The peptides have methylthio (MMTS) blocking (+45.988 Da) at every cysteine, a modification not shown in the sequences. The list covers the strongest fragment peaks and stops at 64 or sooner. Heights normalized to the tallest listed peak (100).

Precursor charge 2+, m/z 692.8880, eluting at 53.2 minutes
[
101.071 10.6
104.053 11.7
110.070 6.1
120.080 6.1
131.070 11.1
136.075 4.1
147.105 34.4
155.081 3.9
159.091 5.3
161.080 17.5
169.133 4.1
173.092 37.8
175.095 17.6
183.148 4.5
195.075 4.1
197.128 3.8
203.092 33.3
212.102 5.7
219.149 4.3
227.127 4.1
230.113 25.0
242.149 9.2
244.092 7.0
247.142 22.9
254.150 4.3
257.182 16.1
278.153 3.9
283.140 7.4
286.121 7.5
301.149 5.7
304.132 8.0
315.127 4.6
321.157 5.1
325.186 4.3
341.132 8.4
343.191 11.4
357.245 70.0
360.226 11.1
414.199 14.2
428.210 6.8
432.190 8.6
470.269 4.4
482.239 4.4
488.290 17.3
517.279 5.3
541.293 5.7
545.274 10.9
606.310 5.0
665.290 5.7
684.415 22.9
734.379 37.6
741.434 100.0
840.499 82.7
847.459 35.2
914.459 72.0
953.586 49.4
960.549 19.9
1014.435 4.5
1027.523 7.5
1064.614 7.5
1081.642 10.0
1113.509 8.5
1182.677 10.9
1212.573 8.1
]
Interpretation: MATQLVGPVMPIK
ID confidence: confident, 99%
PTMs: none; Elemental formula: C62H109N15O16S2; Mass error: -0.3 ppm; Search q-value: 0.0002; Precursor neutral mass: 1383.761 Da
Fragment matches:
[
101.071 10.6 "Imm-Q"
104.053 11.7 "Imm-M"
110.070 6.1 "unassigned"
120.080 6.1 "unassigned"
131.070 11.1 "unassigned"
136.075 4.1 "unassigned"
147.105 34.4 "unassigned"
155.081 3.9 "internal-GP"
159.091 5.3 "unassigned"
161.080 17.5 "unassigned"
169.133 4.1 "internal-PV-CO"
173.092 37.8 "internal-AT"
175.095 17.6 "unassigned"
183.148 4.5 "unassigned"
195.075 4.1 "unassigned"
197.128 3.8 "internal-PV"
203.092 33.3 "unassigned"
212.102 5.7 "internal-TQ-H2O"
219.149 4.3 "unassigned"
227.127 4.1 "unassigned"
230.113 25.0 "internal-TQ"
242.149 9.2 "internal-QL"
244.092 7.0 "unassigned"
247.142 22.9 "unassigned"
254.150 4.3 "internal-VGP"
257.182 16.1 "unassigned"
278.153 3.9 "unassigned"
283.140 7.4 "internal-ATQ-H2O"
286.121 7.5 "b3-H2O"
301.149 5.7 "internal-ATQ"
304.132 8.0 "b3"
315.127 4.6 "unassigned"
321.157 5.1 "unassigned"
325.186 4.3 "unassigned"
341.132 8.4 "unassigned"
343.191 11.4 "unassigned"
357.245 70.0 "y3"
360.226 11.1 "unassigned"
414.199 14.2 "unassigned"
428.210 6.8 "unassigned"
432.190 8.6 "b4"
470.269 4.4 "unassigned"
482.239 4.4 "unassigned"
488.290 17.3 "y4"
517.279 5.3 "a5"
541.293 5.7 "unassigned"
545.274 10.9 "b5"
606.310 5.0 "unassigned"
665.290 5.7 "unassigned"
684.415 22.9 "y6"
734.379 37.6 "unassigned"
741.434 100.0 "y7"
840.499 82.7 "y8"
847.459 35.2 "unassigned"
914.459 72.0 "unassigned"
953.586 49.4 "y9"
960.549 19.9 "unassigned"
1014.435 4.5 "unassigned"
1027.523 7.5 "unassigned"
1064.614 7.5 "y10-NH3"
1081.642 10.0 "y10"
1113.509 8.5 "unassigned"
1182.677 10.9 "y11"
1212.573 8.1 "unassigned"
]

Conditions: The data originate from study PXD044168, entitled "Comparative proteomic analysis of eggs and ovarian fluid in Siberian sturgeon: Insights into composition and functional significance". The specimen is from Acipenser baerii. Comparative proteomic study of eggs and ovarian fluid collected from the same five hormonally stimulated Siberian sturgeon females in the spawning season. The aim was to characterise the protein composition of both materials and identify differentially abundant proteins and their functions. The sample was digested using trypsin. Instrument = Orbitrap Exploris 480.